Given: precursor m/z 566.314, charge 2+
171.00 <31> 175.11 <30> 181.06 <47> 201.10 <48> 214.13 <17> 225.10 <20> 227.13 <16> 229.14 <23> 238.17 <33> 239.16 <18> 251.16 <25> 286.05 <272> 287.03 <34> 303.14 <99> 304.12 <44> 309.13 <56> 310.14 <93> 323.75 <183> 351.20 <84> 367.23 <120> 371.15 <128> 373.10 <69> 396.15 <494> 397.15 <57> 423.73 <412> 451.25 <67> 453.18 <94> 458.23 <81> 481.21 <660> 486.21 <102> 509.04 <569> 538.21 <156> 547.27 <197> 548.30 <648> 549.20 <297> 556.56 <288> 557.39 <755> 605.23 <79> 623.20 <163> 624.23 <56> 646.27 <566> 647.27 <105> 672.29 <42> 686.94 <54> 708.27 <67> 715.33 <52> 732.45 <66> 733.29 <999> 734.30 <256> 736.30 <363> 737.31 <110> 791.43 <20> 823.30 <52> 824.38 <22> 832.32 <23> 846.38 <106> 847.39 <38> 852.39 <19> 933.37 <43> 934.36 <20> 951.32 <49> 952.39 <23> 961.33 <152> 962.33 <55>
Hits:
#1 GLDISHISQR[Label:13C(6)] 0.99
Modifications: a heavy SILAC label on R10 | Molecular formula: C41[13C]6H80N16O16 | Calculated monoisotopic mass: 1130.6139 Da | Share of listed intensity explained: 74% | Bond coverage: 9 of 9 | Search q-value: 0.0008 | Protein's organism: Homo sapiens | Measured neutral mass: 1130.613 Da | Residues whose order the peaks leave open: none
Explained peaks: 171.00 [b2], 181.06 [y1], 286.05 [b3], 309.13 [y2], 323.75 [y5^2], 367.23 [y6^2], 371.15 [a4], 396.15 [y3], 397.15 [y3 M+1], 423.73 [y7^2], 481.21 [y8^2], 486.21 [b5], 509.04 [y4], 538.21 [y9^2], 557.39 [precursor-H2O^2], 605.23 [b6-H2O], 623.20 [b6], 624.23 [b6 M+1], 646.27 [y5], 647.27 [y5 M+1], 708.27 [a7], 715.33 [y6-H2O], 733.29 [y6], 734.30 [y6 M+1], 736.30 [b7], 737.31 [b7 M+1], 823.30 [b8], 824.38 [b8 M+1], 846.38 [y7], 847.39 [y7 M+1], 933.37 [b9-H2O], 951.32 [b9], 952.39 [b9 M+1], 961.33 [y8], 962.33 [y8 M+1]

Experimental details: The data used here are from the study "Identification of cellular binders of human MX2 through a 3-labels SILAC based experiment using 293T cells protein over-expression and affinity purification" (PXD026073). The specimen is from Homo sapiens. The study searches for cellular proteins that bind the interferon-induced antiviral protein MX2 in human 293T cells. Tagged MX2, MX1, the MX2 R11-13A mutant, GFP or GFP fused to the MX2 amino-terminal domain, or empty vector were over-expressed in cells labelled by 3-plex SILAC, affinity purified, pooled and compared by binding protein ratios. Sample details: strain: 293T; material: cell lysate; extract: streptavidin affinity purification. Protein digestion was performed with trypsin. What were the spectra measured on? LTQ Orbitrap Velos. Fragment masses are of low resolution, good to about 0.5 m/z.